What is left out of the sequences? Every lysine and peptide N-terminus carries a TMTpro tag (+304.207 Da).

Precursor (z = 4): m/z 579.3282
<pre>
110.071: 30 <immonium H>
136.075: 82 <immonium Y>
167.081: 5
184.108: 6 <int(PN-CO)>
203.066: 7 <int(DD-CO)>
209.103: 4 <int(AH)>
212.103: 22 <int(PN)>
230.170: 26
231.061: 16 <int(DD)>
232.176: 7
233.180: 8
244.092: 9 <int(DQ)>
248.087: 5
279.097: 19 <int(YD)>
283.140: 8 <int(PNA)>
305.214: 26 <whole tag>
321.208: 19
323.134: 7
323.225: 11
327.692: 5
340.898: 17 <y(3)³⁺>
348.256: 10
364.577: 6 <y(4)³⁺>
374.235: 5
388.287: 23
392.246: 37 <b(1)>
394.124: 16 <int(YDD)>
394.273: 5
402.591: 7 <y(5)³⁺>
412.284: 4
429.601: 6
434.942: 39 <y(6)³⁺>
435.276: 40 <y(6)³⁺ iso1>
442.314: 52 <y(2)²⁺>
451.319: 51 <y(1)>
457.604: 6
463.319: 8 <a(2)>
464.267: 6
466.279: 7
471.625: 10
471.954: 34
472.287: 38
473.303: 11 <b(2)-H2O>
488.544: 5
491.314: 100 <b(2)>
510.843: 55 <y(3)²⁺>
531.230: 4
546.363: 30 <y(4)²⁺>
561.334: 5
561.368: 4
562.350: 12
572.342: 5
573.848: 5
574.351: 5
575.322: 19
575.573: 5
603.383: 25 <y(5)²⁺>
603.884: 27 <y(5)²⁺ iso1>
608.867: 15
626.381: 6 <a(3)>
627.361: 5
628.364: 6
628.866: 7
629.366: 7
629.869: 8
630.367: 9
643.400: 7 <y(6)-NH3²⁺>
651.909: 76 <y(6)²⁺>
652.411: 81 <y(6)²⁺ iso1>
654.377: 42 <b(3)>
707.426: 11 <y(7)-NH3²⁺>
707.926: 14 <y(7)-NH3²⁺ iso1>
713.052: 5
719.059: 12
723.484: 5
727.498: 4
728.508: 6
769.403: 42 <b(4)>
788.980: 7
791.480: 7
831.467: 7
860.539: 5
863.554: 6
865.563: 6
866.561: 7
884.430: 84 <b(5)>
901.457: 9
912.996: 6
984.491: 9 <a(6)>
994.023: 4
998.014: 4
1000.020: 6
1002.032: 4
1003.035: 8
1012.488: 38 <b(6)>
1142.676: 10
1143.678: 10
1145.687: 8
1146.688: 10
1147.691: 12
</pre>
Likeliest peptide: SVYDDQPNAHKK - near certain
Molecular formula: C84[13C]21H167N21[15N]6O30 | Calculated monoisotopic mass: 2313.2899 Da | Error: -2.7 ppm | Bond coverage: 11 of 11 | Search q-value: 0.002 | From protein: Exocyst complex component 6 (EXOC6, Q8TAG9) | Precursor neutral mass: 2313.284 Da | Order taken from the database: none

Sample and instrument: The biological material was derived from Homo sapiens. Experimental condition: strain: SK-MEL-28; material: melanoma cells. For digestion, trypsin was used. Which instrument and fragmentation? Orbitrap Exploris 480 and HCD.